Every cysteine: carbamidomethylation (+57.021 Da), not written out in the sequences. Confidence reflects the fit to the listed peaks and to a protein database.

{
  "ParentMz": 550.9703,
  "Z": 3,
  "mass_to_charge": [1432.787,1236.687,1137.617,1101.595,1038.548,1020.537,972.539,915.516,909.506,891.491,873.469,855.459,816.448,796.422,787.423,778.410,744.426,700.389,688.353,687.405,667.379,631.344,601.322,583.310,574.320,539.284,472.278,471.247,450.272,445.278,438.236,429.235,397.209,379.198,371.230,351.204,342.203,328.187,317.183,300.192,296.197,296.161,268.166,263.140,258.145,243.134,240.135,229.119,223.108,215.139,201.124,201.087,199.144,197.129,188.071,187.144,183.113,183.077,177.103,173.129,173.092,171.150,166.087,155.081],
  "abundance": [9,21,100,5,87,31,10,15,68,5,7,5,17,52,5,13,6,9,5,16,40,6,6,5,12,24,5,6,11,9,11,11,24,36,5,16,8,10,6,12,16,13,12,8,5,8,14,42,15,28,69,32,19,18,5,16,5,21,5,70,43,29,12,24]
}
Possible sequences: {"EALTVVEIEKTSKGF": "99%"}
Precursor mass error: +0.9 ppm | Share of listed intensity explained: 80% | Bond coverage: 12 of 14 | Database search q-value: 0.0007 | Taxon: Caenorhabditis elegans | Neutral mass: 1649.889 Da
Peak labels: 166.087 (y1), 223.108 (y2), 351.204 (y3), 438.236 (y4), 539.284 (y5), 667.379 (y6), 796.422 (y7), 909.506 (y8), 1038.548 (y9), 1137.617 (y10), 1236.687 (y11), 201.087 (b2), 778.410 (y7-18), 891.491 (y8-18), 1020.537 (y9-18), 183.077 (b2-18), 296.161 (b3-18), 397.209 (b4-18), 173.092 (a2), 171.150 (internal VV-28), 173.129 (internal TV-28), 183.113 (internal TV-18), 187.144 (internal LT-28), 197.129 (internal LT-18), 199.144 (internal VV), 201.124 (internal TV), 215.139 (internal LT), 229.119 (internal VE), 240.135 (internal EK-18), 243.134 (internal EI), 258.145 (internal EK), 300.192 (internal TVV), 317.183 (internal KTS), 328.187 (internal VVE), 342.203 (internal VEI), 371.230 (internal IEK), 429.235 (internal TVVE), 445.278 (internal KTSK), 471.247 (internal VEIE), 472.278 (internal IEKT)

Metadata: The sample was prepared from Caenorhabditis elegans. Sample conditions: strain: syp-4::ha(ie29); gfp::cosa-1(meIs8); genotype: HA-tagged SYP-4, GFP-tagged COSA-1; material: meiotic nuclei from germline; time: young adult (48 hours after L1); medium: peptone-enriched nematode growth medium with E. coli OP50; treatment: bait: anti-HA antibody (SYP-4::HA); extract: anti-HA immunoprecipitation, in-gel digestion. Digestion enzyme: chymotrypsin.